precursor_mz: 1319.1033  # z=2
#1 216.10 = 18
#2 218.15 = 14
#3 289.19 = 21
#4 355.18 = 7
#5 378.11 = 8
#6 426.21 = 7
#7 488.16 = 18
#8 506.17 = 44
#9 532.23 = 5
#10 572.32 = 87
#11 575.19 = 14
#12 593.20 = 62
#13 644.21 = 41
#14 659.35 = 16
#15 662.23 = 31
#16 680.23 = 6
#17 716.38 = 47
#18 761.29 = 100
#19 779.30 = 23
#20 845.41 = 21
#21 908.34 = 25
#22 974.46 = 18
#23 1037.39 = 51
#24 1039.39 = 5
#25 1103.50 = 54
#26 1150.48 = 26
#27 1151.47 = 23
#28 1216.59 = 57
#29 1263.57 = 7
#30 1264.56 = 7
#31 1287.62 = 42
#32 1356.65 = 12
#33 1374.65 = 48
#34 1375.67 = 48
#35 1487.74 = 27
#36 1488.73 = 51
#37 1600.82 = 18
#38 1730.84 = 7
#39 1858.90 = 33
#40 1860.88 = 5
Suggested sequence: C[Pyro-carbamidomethyl]FSQSSVEEIISALEEEGSPWAAK [medium]
Marked peaks:
218.15 → y2
289.19 → y3
572.32 → y5
659.35 → y6
716.38 → y7
845.41 → y8
974.46 → y9
1103.50 → y10
1216.59 → y11
1287.62 → y12
1374.65 → y13
1487.74 → y14
1600.82 → y15
1858.90 → y17
378.11 → b3
506.17 → b4
593.20 → b5
680.23 → b6
779.30 → b7
908.34 → b8
1037.39 → b9
1150.48 → b10
1356.65 → y13-H2O
488.16 → b4-H2O
575.19 → b5-H2O
662.23 → b6-H2O
761.29 → b7-H2O
216.10 → int. SQ
355.18 → int. PWA
426.21 → int. PWAA
1375.67 → y13 iso1

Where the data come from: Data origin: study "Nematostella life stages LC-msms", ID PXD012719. Taxonomy: Nematostella vectensis. Proteins were proteolysed with trypsin. Tandem mass spectra were obtained on Q Exactive. The peak lists were processed by MaxQuant, which moves fragments of known charge to their 1+ m/z.